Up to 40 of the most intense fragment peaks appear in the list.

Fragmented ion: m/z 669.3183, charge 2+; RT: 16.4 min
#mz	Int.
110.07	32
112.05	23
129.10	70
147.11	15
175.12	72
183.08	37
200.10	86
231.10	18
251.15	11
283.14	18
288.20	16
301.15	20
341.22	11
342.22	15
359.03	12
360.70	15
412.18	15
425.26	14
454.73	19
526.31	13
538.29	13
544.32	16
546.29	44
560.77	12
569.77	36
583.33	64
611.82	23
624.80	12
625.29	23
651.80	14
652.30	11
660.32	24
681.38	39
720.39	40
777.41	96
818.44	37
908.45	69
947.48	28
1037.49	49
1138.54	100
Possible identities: {"AQTEMGHGTHLR": "90%"}
Modifications: none
Calculated mass: 1336.6306 Da
Explained intensity: 71%
Bond coverage: 10 of 11
Neutral mass: 1336.622 Da
Peak annotations: y1 (175.12), y2 (288.20), y3 (425.26), y4 (526.31), y5 (583.33), y6 (720.39), y6(2+) (360.70), y7 (777.41), y8 (908.45), y8(2+) (454.73), y9 (1037.49), y10 (1138.54), y10(2+) (569.77), b2 (200.10), b3 (301.15), y10-18(2+) (560.77), y11-18(2+) (624.80), y11-17(2+) (625.29), b2-17 (183.08), b3-18 (283.14), b4-18 (412.18), parent-18(2+) (660.32), TE internal (231.10), HL internal (251.15), Imm-H (110.07)

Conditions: Organism of origin: Homo sapiens. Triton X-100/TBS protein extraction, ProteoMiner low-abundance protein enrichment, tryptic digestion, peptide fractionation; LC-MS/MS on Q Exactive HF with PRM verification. Conditions of this sample: material: liver tissue; method: LC-MS/MS, Q Exactive HF. Method used for fragmentation: HCD.